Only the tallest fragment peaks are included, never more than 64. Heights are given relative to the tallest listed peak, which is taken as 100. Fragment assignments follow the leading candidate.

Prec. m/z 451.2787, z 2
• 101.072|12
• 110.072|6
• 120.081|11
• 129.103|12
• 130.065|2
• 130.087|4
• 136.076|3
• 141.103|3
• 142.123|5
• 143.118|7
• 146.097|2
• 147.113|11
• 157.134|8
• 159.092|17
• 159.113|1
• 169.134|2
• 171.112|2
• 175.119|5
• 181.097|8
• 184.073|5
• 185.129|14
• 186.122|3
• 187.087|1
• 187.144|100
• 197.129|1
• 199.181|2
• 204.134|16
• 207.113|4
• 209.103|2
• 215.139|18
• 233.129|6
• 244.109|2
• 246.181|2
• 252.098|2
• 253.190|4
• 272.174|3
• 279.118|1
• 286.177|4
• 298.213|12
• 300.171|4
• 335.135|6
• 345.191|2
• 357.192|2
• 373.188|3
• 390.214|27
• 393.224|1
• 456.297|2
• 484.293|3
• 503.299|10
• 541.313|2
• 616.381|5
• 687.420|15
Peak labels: 129.103 [y1-H2O]; 130.087 [y1-NH3]; 147.113 [y1]; 157.134 [int LA-CO]; 159.092 [imm(W)]; 185.129 [int LA]; 186.122 [y2-H2O]; 187.144 [a2]; 197.129 [b2-H2O]; 204.134 [y2]; 215.139 [b2]; 244.109 [int WG]; 272.174 [int LW-CO]; 286.177 [b3]; 298.213 [int LAL]; 300.171 [int LW]; 357.192 [int LWG]; 373.188 [y3-NH3]; 390.214 [y3]; 484.293 [int ALLW]; 503.299 [y4]; 616.381 [y5]; 687.420 [y6]
Matches:
  TLALLWGK | very high
PTMs: none; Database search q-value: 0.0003; Protein match: tRNA N6-adenosine threonylcarbamoyltransferase (gpe-1, Q7S745); Location: 107-114; Species: Neurospora crassa

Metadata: This sample is of Neurospora crassa origin. Digestion enzyme: trypsin. The mass spectrometer used for acquisition was Q Exactive.